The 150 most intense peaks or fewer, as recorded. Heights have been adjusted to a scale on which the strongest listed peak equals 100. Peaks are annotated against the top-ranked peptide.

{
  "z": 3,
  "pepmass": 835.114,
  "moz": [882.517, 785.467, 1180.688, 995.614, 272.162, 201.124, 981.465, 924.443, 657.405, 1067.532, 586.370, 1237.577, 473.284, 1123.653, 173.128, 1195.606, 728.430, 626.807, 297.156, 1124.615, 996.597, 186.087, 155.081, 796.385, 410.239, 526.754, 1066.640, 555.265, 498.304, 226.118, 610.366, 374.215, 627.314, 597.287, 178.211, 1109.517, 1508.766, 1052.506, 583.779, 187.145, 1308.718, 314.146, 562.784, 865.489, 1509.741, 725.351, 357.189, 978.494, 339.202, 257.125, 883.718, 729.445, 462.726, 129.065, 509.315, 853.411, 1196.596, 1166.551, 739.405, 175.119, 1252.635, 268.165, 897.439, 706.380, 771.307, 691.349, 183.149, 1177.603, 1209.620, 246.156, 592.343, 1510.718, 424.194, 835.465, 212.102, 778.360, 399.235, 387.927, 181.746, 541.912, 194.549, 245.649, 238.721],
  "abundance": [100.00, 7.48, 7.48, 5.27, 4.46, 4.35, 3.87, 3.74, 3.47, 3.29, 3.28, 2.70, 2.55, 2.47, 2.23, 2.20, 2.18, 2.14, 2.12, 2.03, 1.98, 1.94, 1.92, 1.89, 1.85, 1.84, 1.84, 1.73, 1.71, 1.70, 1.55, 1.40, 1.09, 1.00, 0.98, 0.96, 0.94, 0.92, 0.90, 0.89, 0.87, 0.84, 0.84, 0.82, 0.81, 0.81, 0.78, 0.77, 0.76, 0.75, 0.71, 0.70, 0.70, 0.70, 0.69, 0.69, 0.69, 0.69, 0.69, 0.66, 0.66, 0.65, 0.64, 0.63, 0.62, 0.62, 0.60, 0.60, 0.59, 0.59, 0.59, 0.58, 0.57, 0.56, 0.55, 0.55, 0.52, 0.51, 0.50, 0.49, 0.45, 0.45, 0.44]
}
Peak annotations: y1 +R 175.119, y2 +A 246.156, y3 +Q 374.215, y4 +V 473.284, y5 +L 586.370, y6 +A 657.405, y7 +A 728.430, y8 +G 785.467, y9 +P 882.517, y10 +L 995.614, y10^2 498.304, y11 +A 1066.640, y12 +G 1123.653, y13 +G 1180.688, y15 +GA 1308.718, b2 +SL 201.124, b3 +A 272.162, b7 610.366, b8 +E 739.405, b12 1067.532, b14 +GA 1195.606, b15 +G 1252.635, y3-17 357.189, y9-17 865.489, b7-18 592.343, b11-18 978.494, b14-18 1177.603, a2 173.128, GA internal 129.065, PG internal 155.081, GAG internal 186.087, PGA internal 226.118, GAAG internal 257.125, PLG internal 268.165, PGAA internal 297.156, APLG internal 339.202, PGAAL internal 410.239, PLGAEE internal 597.287
Candidate peptides: {"SLAPLGAEEGAAGAGAGGALPGAALVQAR": "99%"}
Mods: none
Calculated monoisotopic mass: 2502.3190 Da
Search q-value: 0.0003
Protein: ARF GTPase-activating protein GIT2 (LOC113504452, A0A7E5WQB4)
Measured neutral mass: 2502.320 Da

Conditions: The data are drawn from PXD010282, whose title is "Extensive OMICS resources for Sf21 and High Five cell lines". The study's record names Spodoptera frugiperda and Trichoplusia ni. Sample details: strain: High Five; material: cells; extract: tryptic peptides, high pH reversed-phase prefractionated; method: MaxQuant Andromeda peak list, HCD FTMS. Enzymatic digestion was performed using trypsin. The software merged each recognised isotope cluster into one peak at charge 1.